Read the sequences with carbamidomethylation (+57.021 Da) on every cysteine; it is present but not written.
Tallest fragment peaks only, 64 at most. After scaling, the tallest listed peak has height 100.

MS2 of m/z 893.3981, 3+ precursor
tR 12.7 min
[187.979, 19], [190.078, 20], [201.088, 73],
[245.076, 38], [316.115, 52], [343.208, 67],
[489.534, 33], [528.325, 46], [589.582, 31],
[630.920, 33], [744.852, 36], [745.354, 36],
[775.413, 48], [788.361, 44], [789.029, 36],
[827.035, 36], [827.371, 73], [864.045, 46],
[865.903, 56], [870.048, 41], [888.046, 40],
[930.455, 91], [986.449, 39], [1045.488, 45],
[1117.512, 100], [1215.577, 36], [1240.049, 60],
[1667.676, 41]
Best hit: AEDEGSTEEGGKADEDKSDAEGKPAR
P(correct): 0.90
Elemental formula: C105H168N32O50; Calculated monoisotopic mass: 2677.1587 Da; Share of listed intensity explained: 51%; Species: Mus musculus; Measured neutral mass: 2677.172 Da
Fragment ions: [(201.088, "b2+"), (245.076, "internal ED"), (316.115, "b3+"), (343.208, "y3+"), (528.325, "y5+"), (744.852, "y14++"), (745.354, "y14++ 13C"), (788.361, "y23+++"), (930.455, "y9+"), (986.449, "y19-NH3++"), (1045.488, "y20++"), (1117.512, "y22++")]

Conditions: Sample organism: Mus musculus. The sample: material: brain tryptic digest; dose: 100 ng peptide injected. Peptides were generated by digestion with trypsin. Instrument: Q Exactive (fragmentation by HCD).